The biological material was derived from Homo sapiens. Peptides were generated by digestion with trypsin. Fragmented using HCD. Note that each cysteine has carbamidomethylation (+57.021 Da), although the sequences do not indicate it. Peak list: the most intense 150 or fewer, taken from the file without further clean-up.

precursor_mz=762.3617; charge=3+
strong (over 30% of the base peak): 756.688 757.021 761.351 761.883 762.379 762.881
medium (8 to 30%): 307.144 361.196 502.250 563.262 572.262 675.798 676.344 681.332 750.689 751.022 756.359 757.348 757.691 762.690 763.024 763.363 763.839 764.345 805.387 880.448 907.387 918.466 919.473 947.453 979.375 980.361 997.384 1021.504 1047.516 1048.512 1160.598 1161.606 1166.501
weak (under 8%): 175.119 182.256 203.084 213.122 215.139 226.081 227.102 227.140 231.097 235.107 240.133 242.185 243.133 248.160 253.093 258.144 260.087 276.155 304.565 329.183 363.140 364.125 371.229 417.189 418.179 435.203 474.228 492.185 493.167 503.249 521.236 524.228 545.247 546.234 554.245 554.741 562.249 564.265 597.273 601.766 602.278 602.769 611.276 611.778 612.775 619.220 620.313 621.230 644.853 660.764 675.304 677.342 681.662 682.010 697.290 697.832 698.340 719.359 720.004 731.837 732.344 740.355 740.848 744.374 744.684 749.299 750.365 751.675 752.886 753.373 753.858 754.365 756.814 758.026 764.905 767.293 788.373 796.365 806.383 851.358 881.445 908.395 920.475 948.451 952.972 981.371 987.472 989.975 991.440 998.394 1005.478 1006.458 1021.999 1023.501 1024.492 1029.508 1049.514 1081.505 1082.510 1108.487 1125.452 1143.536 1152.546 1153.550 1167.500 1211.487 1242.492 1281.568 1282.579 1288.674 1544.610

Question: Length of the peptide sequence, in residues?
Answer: Its length is 18 residues.

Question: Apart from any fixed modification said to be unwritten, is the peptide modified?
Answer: No.

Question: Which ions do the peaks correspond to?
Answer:
307.14 y2
435.20 y3
563.26 y4
676.34 y5
805.39 y6
918.47 y7
1047.52 y8
1160.60 y9
1288.67 y10
644.85 y10^2
952.97 y15^2
1021.50 y16^2
681.33 y16^3
767.29 b6
997.38 b8
740.85 b12^2
989.98 b16^2
417.19 y3-18
418.18 y3-17
545.25 y4-18
546.23 y4-17
788.37 y6-17
1029.51 y8-18
226.08 b2-18
363.14 b3-18
364.13 b3-17
492.19 b4-18
493.17 b4-17
621.23 b5-17
749.30 b6-18
979.38 b8-18
980.36 b8-17
554.25 b9-18^2
611.28 b10-17^2
675.30 b11-18^2
675.80 b11-17^2
731.84 b12-18^2
796.37 b13-18^2
756.36 prec-18^3
756.69 prec-17^3
215.14 internal LE-28
231.10 internal ET
240.13 internal EK-18
242.19 internal KL
243.13 internal LE
253.09 internal DH
258.14 internal EK
371.23 internal EKL
554.74 b9-18^2+i
564.27 y4+i
611.78 b10-17^2+i
677.34 y5+i
681.66 y16^3+i
732.34 b12-18^2+i
757.02 prec-17^3+i
919.47 y7+i
920.48 y7+2i
981.37 b8-17+i
998.39 b8+i
1022.00 y16^2+i
1048.51 y8+i
1049.51 y8+2i
1161.61 y9+i

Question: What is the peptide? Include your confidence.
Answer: QDHEQETEKLELEIQQCK
Reliability: 0.99
Other candidates: nothing close